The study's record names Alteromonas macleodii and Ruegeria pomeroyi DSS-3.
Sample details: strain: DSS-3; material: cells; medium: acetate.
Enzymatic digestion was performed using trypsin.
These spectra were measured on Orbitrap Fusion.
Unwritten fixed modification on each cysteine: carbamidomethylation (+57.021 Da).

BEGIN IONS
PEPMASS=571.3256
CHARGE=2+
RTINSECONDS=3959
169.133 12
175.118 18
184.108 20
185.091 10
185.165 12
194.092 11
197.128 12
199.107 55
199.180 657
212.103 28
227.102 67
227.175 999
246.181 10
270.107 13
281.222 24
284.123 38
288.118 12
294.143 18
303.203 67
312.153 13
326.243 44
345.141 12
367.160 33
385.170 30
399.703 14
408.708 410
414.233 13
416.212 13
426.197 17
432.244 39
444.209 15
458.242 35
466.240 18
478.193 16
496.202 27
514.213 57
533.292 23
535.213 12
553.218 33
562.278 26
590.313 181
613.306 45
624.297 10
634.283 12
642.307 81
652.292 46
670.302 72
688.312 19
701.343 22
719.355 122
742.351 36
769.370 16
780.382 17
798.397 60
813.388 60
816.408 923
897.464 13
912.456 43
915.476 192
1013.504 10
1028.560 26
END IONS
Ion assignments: y2 +VK = 246.181; y3 +G = 303.203; y4 +E = 432.244; y5 +T = 533.292; y6 +G = 590.313; y7 +E = 719.355; y8 +P = 816.408; y8++ = 408.708; y9 +V = 915.476; y9++ = 458.242; y10 +L = 1028.560; b2 +IL = 227.175; b3 +V = 326.243; y4-H2O = 414.233; y7-H2O = 701.343; y8-H2O = 798.397; y8-H2O++ = 399.703; y9-H2O = 897.464; a2 = 199.180; int(VP-CO) = 169.133; int(VP) = 197.128; int(PE-CO) = 199.107; int(PE) = 227.102; int(EGT-H2O) = 270.107; int(PEG) = 284.123; int(EGT) = 288.118; int(GTEG) = 345.141; int(PEGT) = 385.170; int(PEGTE) = 514.213
Proposed peptide: ILVPEGTEGVK
Chance of being right: 99%
PTMs: none | Elemental formula: C51H88N12O17 | Calculated monoisotopic mass: 1140.6390 Da | Precursor mass error: -2.1 ppm | Intensity explained: 83% | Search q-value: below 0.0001 | Measured neutral mass: 1140.637 Da | Order not shown by the fragments: V10-K11
Probably mixed in: QTVAEFYQR, 2+, precursor 571.28. Ions: y1 = 175.118; y3 = 466.240; y4 = 613.306; y5 = 742.351; y6 = 813.388; y7 = 912.456; y8 = 1013.504